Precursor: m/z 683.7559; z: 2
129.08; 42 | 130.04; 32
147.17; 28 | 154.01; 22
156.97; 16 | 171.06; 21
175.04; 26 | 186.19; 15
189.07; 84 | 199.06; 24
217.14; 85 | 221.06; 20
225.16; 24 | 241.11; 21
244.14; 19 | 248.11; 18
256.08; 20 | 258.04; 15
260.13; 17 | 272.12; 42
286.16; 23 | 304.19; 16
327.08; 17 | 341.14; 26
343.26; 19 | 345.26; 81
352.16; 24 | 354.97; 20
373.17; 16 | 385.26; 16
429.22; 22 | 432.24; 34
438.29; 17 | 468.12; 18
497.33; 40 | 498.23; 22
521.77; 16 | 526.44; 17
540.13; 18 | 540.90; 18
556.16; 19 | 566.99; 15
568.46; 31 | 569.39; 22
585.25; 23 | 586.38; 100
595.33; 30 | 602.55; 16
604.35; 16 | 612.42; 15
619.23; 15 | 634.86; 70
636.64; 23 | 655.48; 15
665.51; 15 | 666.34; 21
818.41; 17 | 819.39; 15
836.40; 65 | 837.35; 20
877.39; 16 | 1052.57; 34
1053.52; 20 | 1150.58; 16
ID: SESEGS[Phospho]DYSPTK (prob. 95%)
Modifications: phosphorylation on S6
Formula: C52H80N13O28P
Mass error: -0.1 ppm
Peaks accounted for: y1-H2O 129.08, y1 147.17, a2 189.07, b2-H2O 199.06, b2 217.14, y2 248.11, b3-H2O 286.16, b3 304.19, y3 345.26, y4 432.24, y5 595.33, precursor-H3PO4 2+ 634.86, y8-H3PO4 836.40, y7 877.39, y10-H3PO4 1052.57, y10-H3PO4 isotope 1053.52, y10 1150.58

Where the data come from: Sample origin: Mus musculus. Instrument = Orbitrap Fusion Lumos. Low-resolution MS/MS; allow 0.5 m/z on fragment masses.